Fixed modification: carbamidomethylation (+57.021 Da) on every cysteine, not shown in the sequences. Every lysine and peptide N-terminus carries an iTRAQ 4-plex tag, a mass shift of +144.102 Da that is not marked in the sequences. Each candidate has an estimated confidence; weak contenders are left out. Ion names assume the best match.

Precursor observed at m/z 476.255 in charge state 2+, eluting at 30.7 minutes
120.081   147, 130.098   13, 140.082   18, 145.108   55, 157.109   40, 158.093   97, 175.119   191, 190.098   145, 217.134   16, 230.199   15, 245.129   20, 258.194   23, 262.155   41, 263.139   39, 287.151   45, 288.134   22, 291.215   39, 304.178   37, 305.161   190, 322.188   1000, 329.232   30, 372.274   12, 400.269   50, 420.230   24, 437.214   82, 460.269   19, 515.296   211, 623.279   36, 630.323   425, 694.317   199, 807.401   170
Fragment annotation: y1 175.119, y2 322.188, y3 437.214, y5 623.279, y6 694.317, b1 258.194, b2 329.232, b3 400.269, b4 515.296, b5 630.323, y1-18 157.109, y1-17 158.093, y2-18 304.178, y2-17 305.161, a1 230.199, a3 372.274, F immonium 120.081, tag ion 145.108
Peptide matches: {"LAADDFR": "99%"}
Formula: C39[13C]3H66N11[15N]O13 | Matched intensity: 82% | Bond coverage: 6 of 6 | Precursor neutral mass: 950.495 Da

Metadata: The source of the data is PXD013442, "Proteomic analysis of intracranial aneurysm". The sample material stems from Homo sapiens. Conditions of this sample: material: brain vessel tissue; groups in itraq mix: control and three intracranial aneurysm subgroups (pooled). Digestion was done with trypsin. MS instrument: LTQ Orbitrap | fragmentation: HCD.